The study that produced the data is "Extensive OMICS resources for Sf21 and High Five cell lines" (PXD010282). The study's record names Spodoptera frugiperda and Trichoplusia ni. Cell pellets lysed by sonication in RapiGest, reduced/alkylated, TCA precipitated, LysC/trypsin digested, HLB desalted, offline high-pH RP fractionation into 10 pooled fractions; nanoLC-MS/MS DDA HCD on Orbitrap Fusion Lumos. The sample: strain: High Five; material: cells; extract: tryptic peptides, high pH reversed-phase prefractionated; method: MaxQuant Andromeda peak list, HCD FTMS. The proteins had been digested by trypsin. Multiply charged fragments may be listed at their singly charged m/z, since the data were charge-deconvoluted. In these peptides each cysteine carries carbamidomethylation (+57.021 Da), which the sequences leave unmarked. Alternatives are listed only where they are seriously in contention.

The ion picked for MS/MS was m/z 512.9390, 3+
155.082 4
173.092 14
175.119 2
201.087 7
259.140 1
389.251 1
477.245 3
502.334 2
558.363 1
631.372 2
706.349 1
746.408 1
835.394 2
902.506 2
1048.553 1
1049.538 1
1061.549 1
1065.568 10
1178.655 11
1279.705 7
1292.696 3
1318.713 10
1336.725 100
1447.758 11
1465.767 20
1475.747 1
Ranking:
#1 AEGTLYRDELLTR, 99%
Chemical formula: C66H109N19O23
Theoretical neutral mass: 1535.7944 Da
Mass error: +0.5 ppm
Intensity explained: 92%
Order taken from the database: L11-T12
Ions assigned:
y1: 175.12
y3: 389.25
y4: 502.33
y5: 631.37
y6: 746.41
y7: 902.51
y8: 1065.57
y9: 1178.66
y10: 1279.71
y11: 1336.73
y12: 1465.77
b2: 201.09
y2-NH3: 259.14
y8-NH3: 1048.55
y11-H2O: 1318.71
y12-H2O: 1447.76
a2: 173.09